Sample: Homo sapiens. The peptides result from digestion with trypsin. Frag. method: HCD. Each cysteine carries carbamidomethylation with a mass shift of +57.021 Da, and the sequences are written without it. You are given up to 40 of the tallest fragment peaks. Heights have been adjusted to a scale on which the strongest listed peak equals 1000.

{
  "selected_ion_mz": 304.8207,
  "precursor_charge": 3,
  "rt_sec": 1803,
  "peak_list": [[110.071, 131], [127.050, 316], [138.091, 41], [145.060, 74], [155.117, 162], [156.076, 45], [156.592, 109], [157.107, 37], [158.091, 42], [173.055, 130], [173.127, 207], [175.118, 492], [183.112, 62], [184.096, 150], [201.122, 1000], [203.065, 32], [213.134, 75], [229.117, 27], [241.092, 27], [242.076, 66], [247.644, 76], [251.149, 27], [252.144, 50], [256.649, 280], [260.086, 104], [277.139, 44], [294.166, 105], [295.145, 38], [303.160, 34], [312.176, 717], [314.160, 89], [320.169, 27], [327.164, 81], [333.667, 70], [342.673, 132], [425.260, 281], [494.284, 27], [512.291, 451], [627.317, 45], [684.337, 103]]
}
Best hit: N(+0.98)LGDSLHR, 0.99
Modified residues: deamidation on N1; Molecular formula: C37H61N13O14; Theoretical neutral mass: 911.4461 Da; Error: -6.4 ppm; Share of listed intensity explained: 79%; Bond coverage: 6 of 7; From protein: Tuftelin (TUFT1, Q9NNX1); Species: Homo sapiens; Residues the ladder does not order: N1-L2
Fragment ions:
* 110.071 = immonium H
* 145.060 = internal GD-CO
* 156.592 = y2++
* 157.107 = y1-H2O
* 158.091 = y1-NH3
* 173.055 = internal GD
* 175.118 = y1
* 201.122 = a2
* 203.065 = internal DS
* 213.134 = y3++
* 229.117 = b2
* 242.076 = internal GDS-H2O
* 247.644 = y4-H2O++
* 251.149 = internal LH
* 256.649 = y4++
* 260.086 = internal GDS
* 294.166 = y2-H2O
* 312.176 = y2
* 314.160 = y5++
* 333.667 = y6-H2O++
* 342.673 = y6++
* 425.260 = y3
* 494.284 = y4-H2O
* 512.291 = y4
* 627.317 = y5
* 684.337 = y6